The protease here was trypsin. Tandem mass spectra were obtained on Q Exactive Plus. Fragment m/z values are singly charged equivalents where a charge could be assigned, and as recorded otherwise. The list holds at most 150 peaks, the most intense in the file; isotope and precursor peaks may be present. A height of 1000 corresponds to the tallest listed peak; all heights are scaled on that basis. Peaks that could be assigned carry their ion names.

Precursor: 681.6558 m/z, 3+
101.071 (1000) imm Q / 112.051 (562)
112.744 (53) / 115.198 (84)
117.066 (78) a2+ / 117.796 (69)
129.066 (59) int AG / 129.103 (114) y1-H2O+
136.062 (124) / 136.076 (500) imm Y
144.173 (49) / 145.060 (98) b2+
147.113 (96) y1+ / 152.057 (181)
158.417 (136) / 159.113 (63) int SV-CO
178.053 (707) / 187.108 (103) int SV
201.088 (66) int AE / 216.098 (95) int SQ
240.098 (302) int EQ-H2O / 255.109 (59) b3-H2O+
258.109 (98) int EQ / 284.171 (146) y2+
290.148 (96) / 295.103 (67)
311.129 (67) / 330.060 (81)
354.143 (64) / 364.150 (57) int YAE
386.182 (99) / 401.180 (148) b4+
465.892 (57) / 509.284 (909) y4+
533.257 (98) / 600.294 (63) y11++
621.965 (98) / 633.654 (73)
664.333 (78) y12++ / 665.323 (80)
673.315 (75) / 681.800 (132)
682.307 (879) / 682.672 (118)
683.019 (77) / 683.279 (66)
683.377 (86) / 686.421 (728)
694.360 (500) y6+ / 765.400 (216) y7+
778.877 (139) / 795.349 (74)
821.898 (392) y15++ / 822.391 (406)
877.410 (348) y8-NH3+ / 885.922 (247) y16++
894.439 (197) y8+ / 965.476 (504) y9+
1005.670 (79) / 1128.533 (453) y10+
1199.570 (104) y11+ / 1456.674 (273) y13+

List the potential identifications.
GSQQSVEQAYAEAGQPQHK - 0.99